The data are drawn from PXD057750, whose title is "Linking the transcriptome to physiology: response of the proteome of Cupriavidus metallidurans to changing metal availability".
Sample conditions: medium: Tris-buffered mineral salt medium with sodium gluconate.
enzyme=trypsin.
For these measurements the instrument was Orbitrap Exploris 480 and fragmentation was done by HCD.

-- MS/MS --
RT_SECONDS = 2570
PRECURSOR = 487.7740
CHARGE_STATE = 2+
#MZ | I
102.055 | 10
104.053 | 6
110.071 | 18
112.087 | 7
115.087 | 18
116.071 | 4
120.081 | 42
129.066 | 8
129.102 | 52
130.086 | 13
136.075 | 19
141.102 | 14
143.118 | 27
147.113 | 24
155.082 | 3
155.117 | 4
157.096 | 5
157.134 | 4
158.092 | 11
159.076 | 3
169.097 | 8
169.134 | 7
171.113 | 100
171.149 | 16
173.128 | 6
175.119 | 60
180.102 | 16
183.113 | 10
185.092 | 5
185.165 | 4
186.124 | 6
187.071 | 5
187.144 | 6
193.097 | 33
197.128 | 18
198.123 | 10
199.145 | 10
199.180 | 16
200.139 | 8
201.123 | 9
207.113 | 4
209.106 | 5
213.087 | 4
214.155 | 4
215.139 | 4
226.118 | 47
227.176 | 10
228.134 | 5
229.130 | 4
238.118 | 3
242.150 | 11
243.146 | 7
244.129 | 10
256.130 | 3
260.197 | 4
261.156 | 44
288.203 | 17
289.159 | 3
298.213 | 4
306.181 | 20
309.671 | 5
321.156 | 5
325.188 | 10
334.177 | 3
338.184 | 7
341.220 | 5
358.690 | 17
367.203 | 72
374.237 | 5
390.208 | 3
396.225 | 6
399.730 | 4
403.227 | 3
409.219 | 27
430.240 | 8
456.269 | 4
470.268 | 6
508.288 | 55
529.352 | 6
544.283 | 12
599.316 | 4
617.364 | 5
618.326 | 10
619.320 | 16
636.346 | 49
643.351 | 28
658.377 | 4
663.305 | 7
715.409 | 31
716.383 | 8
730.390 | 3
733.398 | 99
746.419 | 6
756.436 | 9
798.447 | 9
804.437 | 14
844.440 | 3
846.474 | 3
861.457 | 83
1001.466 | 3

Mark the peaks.
112.087 → immonium R-NH3
129.066 → internal-GA
136.075 → immonium Y
141.102 → internal-AP-CO
143.118 → a_2
158.092 → y_1-NH3
169.097 → internal-AP
171.113 → b_2
175.119 → y_1
198.123 → internal-PQ-CO
200.139 → internal-QV-CO
214.155 → a_3
226.118 → internal-PQ
228.134 → internal-QV
242.150 → b_3
321.156 → y_2-NH3
325.188 → internal-PQV
334.177 → internal-VAY
338.184 → y_2
358.690 → y_6-NH3^2
367.203 → y_6^2
396.225 → internal-APQV
409.219 → y_3
508.288 → y_4
619.320 → y_5-NH3
636.346 → y_5
733.398 → y_6
804.437 → y_7
861.457 → y_8

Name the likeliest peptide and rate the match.
IGAPQVAYR
Confidence in the match: secure
Other possibilities: none close